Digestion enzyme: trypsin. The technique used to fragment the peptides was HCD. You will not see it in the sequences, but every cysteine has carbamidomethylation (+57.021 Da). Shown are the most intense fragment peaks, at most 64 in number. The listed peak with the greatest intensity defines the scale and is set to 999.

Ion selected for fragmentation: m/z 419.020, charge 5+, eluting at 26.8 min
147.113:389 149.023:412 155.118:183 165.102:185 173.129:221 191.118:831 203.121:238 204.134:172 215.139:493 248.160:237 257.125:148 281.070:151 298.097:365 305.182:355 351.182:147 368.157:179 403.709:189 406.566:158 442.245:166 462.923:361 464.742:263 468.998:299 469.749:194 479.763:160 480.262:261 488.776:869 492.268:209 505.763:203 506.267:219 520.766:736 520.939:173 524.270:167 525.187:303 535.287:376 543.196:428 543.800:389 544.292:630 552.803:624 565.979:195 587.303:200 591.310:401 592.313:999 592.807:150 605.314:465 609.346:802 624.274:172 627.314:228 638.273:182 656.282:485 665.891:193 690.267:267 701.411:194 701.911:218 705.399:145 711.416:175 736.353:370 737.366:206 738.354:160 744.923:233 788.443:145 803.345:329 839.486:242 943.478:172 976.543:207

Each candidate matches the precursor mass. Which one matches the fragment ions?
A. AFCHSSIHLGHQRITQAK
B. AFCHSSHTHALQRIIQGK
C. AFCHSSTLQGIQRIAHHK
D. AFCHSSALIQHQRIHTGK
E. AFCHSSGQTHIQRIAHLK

(D)
How many b and y ions match? 6 for A, 7 for B, 6 for C, 15 for D and 5 for E.

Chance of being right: 99%
Fragment annotation: 147.113 = y1; 191.118 = a2; 204.134 = y2; 305.182 = y3; 406.566 = y10^3; 442.245 = y4; 480.262 = y8-NH3^2; 488.776 = y8^2; 543.800 = y9-H2O^2; 544.292 = y9-NH3^2; 552.803 = y9^2; 609.346 = y10^2; 665.891 = y11^2; 690.267 = b6; 701.411 = y12^2; 701.911 = y12^2 M+1; 744.923 = y13^2; 788.443 = y14^2; 839.486 = y7; 976.543 = y8